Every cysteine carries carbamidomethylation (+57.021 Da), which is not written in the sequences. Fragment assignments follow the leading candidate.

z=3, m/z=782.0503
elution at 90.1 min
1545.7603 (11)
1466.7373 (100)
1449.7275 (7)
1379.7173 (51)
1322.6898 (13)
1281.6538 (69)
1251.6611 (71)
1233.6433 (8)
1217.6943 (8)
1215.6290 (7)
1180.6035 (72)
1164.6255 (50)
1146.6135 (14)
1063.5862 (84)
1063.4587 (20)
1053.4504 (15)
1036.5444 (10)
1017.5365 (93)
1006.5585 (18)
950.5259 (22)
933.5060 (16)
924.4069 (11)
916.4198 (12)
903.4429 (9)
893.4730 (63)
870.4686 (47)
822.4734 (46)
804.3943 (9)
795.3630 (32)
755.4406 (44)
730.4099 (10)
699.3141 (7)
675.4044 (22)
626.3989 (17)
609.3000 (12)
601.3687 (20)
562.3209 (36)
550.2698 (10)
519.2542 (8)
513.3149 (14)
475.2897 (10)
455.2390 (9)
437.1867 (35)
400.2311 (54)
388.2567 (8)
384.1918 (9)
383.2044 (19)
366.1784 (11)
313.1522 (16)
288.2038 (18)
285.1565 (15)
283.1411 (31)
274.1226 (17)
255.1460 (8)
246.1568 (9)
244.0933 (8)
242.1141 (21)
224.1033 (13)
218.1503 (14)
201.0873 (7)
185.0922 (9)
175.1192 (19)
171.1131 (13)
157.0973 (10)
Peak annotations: 218.1503 -> y2, 388.2567 -> y4, 475.2897 -> y5, 562.3209 -> y6, 675.4044 -> y7, 822.4734 -> y8, 950.5259 -> y9, 171.1131 -> b2, 916.4198 -> b9, 1063.4587 -> b10, 933.5060 -> y9-NH3, 1217.6943 -> y12-CH4SO, 699.3141 -> b7-H2O
Hits: {"VAMQDATAQM(+15.99)AM(+15.99)LQFISSGLAK": "highly likely, 90%"}
Modified residues: oxidation on M10 and oxidation on M12 | Formula: C99H166N26O33S3 | Mass error: +0.8 ppm | Share of listed intensity explained: 15% | Bond coverage: 10 of 21 | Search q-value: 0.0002 | Protein: Aconitase/3-isopropylmalate dehydratase large subunit alpha/beta/alpha domain-containing protein (g.37027, A0A1B6EQJ4) | Residues: 84-105 | Measured neutral mass: 2343.129 Da | Order not fixed by the main ion series: V1-A2, M3-Q9, A11-L13, G19-L20, A21-K22

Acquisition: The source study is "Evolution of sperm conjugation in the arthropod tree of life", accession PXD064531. The sample was digested using trypsin. Instrument used: Orbitrap Fusion Lumos.